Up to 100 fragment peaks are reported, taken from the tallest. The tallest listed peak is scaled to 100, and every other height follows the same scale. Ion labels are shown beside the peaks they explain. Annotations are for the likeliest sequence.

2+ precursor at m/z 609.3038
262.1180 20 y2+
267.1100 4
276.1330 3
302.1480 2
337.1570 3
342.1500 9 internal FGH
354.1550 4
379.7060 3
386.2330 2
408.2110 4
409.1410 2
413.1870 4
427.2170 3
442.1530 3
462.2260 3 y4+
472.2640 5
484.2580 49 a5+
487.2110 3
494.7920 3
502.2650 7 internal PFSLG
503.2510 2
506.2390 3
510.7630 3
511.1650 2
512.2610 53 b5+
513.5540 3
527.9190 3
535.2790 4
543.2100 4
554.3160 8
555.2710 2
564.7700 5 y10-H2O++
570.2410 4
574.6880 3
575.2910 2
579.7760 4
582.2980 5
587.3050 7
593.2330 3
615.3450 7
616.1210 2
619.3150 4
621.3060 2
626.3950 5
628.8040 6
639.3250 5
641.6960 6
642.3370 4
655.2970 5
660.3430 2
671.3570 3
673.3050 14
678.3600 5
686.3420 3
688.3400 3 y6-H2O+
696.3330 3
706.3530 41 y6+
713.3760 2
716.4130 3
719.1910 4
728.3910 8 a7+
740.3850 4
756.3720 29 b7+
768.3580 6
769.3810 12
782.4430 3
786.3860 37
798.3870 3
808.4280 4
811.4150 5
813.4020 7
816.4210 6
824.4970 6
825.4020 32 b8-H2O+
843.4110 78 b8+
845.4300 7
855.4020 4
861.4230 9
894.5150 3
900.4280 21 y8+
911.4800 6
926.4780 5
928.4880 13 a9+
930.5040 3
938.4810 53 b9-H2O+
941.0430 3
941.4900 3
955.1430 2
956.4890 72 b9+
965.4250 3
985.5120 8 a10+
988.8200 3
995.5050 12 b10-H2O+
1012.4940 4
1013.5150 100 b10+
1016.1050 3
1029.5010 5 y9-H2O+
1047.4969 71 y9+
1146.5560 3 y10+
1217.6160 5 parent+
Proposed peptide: AVFGHPFSLGW (99%)
Calculated mass: 1216.6029 Da; Precursor mass error: -8.1 ppm; Bond coverage: 8 of 10; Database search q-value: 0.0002; Precursor neutral mass: 1216.593 Da

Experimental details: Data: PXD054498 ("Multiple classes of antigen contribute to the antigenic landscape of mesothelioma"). The origin of the sample is Homo sapiens. Conditions of this sample: material: pleural effusion cells; clinical group: epithelioid malignant pleural mesothelioma; extract: HLA class I peptides (W6/32 immunoprecipitation). Enzyme: none (no digestion step). These spectra were measured on Bruker Daltonics timsTOF series.